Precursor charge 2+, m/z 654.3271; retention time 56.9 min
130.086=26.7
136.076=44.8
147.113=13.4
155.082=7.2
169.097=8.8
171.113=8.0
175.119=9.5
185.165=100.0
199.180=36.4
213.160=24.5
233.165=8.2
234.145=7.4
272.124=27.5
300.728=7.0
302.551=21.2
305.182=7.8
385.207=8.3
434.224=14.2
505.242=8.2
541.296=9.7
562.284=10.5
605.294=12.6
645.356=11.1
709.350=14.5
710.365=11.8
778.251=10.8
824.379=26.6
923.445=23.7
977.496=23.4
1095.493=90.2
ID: LVGDVDFQEASK
Conf.: 99%
Competing matches: none
Precursor error: -0.6 ppm | Cleavages seen: 9 of 11 | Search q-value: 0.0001 | Protein: C-1-tetrahydrofolate synthase, cytoplasmic (KK1_027240, A0A151S8D8) | Species: Cajanus cajan | Neutral mass: 1306.640 Da | Residues the ladder does not order: L1-V2, G3-D4
Annotated peaks:
* 130.086 = y1-NH3
* 147.113 = y1
* 185.165 = a2
* 213.160 = b2
* 234.145 = y2
* 272.124 = internal VGD
* 305.182 = y3
* 385.207 = b4
* 434.224 = y4
* 562.284 = y5
* 709.350 = y6
* 824.379 = y7
* 923.445 = y8
* 1095.493 = y10

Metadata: Source organism: Cajanus cajan. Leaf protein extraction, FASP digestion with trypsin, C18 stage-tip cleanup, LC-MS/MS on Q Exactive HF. Experimental condition: material: leaf. Digested with trypsin. MS/MS acquired on Q Exactive HF.